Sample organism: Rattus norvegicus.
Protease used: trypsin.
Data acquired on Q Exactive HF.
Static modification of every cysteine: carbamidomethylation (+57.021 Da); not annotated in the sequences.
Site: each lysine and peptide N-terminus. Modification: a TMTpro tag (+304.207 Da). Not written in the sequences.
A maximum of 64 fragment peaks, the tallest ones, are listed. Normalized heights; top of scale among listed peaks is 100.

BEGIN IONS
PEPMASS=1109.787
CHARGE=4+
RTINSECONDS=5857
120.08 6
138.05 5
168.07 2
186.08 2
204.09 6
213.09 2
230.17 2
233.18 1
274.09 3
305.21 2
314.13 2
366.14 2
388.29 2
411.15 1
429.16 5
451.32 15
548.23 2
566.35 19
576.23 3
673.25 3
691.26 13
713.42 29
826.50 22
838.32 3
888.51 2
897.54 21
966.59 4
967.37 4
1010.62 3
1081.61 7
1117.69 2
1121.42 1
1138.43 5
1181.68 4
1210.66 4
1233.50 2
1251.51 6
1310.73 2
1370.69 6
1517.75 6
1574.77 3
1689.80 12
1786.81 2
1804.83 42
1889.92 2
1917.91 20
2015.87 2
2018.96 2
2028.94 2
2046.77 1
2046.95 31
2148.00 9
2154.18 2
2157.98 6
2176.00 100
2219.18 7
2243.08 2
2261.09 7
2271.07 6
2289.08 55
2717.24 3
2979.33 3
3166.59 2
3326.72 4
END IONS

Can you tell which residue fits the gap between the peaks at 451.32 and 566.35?
Difference 115.03, in line with aspartate (D) (residue mass 115.03).

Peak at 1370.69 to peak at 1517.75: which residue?
Spacing 147.06 -> phenylalanine (F), residue mass 147.07.

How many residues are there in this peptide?
A total of 30 residues.

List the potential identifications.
{"NKDDECFGDDIEEIPDTDFDFEGNLALFDK": 0.99}

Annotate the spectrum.
| m/z | ion |
|---|---|
| 120.08 | imm(F) |
| 213.09 | int(PD) |
| 305.21 | cleaved tag |
| 314.13 | int(PDT) |
| 429.16 | int(PDTD) |
| 451.32 | y1+ |
| 566.35 | y2+ |
| 576.23 | int(PDTDF) |
| 691.26 | int(PDTDFD) |
| 713.42 | y3+ |
| 826.50 | y4+ |
| 897.54 | y5+ |
| 966.59 | b3+ |
| 1010.62 | y6+ |
| 1081.61 | b4+ |
| 1181.68 | y8+ |
| 1210.66 | b5+ |
| 1310.73 | y9+ |
| 1370.69 | b6+ |
| 1517.75 | b7+ |
| 1574.77 | b8+ |
| 1689.80 | b9+ |
| 1786.81 | b10-H2O+ |
| 1804.83 | b10+ |
| 1889.92 | a11+ |
| 1917.91 | b11+ |
| 2018.96 | a12+ |
| 2028.94 | b12-H2O+ |
| 2046.95 | b12+ |
| 2148.00 | a13+ |
| 2157.98 | b13-H2O+ |
| 2176.00 | b13+ |
| 2261.09 | a14+ |
| 2271.07 | b14-H2O+ |
| 2289.08 | b14+ |
| 2717.24 | b18+ |
| 2979.33 | b20+ |

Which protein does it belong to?
Enhancer of mRNA-decapping protein 3 (Edc3, F1M7Z1), residues 186 to 215.